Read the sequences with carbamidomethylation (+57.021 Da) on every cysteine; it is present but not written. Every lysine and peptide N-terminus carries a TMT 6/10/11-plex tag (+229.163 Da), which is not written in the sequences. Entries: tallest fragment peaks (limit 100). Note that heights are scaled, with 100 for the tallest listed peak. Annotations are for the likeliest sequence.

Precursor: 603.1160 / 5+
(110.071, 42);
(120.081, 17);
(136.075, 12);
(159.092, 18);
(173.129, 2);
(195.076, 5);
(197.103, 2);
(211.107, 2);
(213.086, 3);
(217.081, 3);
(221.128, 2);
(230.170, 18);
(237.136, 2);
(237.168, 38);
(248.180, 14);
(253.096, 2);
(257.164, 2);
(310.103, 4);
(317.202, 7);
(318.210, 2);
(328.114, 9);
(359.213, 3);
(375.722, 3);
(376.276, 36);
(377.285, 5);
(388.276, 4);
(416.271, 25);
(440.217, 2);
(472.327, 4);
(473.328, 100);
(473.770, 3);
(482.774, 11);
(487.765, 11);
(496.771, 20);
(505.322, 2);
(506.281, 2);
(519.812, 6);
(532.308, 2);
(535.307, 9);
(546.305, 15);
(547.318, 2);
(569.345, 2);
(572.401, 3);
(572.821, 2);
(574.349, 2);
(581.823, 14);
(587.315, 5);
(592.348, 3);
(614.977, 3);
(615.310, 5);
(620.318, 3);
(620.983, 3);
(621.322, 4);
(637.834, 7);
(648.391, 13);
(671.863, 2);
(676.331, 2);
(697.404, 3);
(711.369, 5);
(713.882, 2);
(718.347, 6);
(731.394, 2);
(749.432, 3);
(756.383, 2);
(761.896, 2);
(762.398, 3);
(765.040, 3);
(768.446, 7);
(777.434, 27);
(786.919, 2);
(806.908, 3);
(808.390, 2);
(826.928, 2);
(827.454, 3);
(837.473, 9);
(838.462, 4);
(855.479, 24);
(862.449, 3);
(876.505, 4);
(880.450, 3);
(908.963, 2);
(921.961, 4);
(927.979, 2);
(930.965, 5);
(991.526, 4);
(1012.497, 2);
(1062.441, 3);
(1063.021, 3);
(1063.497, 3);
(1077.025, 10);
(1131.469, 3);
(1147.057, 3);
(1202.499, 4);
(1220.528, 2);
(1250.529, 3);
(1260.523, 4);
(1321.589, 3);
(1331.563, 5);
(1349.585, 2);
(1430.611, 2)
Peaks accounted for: imm H (110.071); imm F (120.081); imm Y (136.075); imm W (159.092); cleaved tag (230.170); internal HV (237.136); y2²⁺ (237.168); b1 (317.202); y1 (376.276); a2 (388.276); b2 (416.271); internal PPSAS (440.217); y2 (473.328); b8-H2O²⁺ (487.765); b8²⁺ (496.771); b9²⁺ (546.305); y3 (572.401); b10-H2O²⁺ (572.821); b10²⁺ (581.823); b12-H2O²⁺ (671.863); b5 (697.404); b13²⁺ (756.383); b6 (768.446); b14²⁺ (806.908); b7-H2O (837.473); b7 (855.479); b15²⁺ (880.450); b16-H2O²⁺ (921.961); b16²⁺ (930.965); b17²⁺ (1012.497); b18²⁺ (1077.025)
What it could be:
1. SVPPSASHVAPTETFTYEWTVPK and a sodium ion in place of a proton (+21.982 Da), position not fixed by the fragments (prob. 0.90)
Protein match: Ceruloplasmin (CP, P00450)
Protein's organism: Homo sapiens

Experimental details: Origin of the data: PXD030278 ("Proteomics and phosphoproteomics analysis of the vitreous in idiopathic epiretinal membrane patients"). The sample was obtained from Homo sapiens. Conditions of this sample: material: vitreous humor. Peptides were generated by digestion with trypsin. Peptides were fragmented with HCD and the spectra were recorded on Orbitrap Exploris 480.